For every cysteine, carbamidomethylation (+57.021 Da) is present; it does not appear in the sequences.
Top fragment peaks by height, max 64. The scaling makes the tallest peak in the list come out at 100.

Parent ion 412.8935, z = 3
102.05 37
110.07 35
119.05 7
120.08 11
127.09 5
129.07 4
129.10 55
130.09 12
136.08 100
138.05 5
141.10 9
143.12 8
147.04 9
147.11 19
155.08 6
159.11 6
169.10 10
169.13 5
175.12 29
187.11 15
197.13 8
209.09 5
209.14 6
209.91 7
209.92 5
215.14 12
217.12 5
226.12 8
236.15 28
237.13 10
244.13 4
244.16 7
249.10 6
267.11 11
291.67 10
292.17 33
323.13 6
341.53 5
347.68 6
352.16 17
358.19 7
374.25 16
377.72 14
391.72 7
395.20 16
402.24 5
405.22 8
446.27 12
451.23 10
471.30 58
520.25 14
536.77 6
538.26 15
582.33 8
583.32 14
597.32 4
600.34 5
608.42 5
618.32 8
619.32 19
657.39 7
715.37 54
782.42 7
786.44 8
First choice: DVHVSVEPAKR, very high, 99%
Molecular formula: C53H89N17O17; Monoisotopic mass: 1235.6622 Da; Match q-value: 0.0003; Measured neutral mass: 1235.659 Da; Peptide ends: one end was not made by the enzyme; Order not fixed by the main ion series: D1-V2, A9-K10
Peak labels:
175.12 → y1
374.25 → y3
471.30 → y4
236.15 → y4^2
600.34 → y5
786.44 → y7
341.53 → y9^3
352.16 → b3
451.23 → b4
226.12 → b4^2
538.26 → b5
582.33 → y5-H2O
291.67 → y5-H2O^2
520.25 → b5-H2O
619.32 → b6-H2O
187.11 → a2
102.05 → imm(E)
110.07 → imm(H)

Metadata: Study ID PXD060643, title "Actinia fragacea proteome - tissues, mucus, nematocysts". The material is from Actinia fragacea. For digestion, trypsin was used. Setup: Q Exactive HF, HCD.